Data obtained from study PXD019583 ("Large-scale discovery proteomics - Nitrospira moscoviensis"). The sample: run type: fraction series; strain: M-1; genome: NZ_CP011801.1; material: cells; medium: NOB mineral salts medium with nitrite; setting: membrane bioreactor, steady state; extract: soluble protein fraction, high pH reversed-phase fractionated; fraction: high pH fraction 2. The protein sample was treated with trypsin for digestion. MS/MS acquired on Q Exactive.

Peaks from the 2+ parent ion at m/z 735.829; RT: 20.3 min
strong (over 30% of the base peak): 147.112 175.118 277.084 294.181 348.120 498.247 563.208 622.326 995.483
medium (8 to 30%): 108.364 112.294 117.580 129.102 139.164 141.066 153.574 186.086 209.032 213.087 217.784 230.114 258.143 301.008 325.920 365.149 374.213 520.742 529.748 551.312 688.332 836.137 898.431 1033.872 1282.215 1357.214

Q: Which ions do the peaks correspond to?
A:
y1 +R	175.118
y3 +QA	374.213
y8	898.431
y9 +P	995.483
y9^2	498.247
b2 +M[Oxidation]E	277.084
b3 +A	348.120
b2-CH4SO	213.087

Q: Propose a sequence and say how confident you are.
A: M[Oxidation]EAQPPQSPDQAR
Confidence: very strong

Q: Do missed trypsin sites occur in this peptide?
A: Count: 0.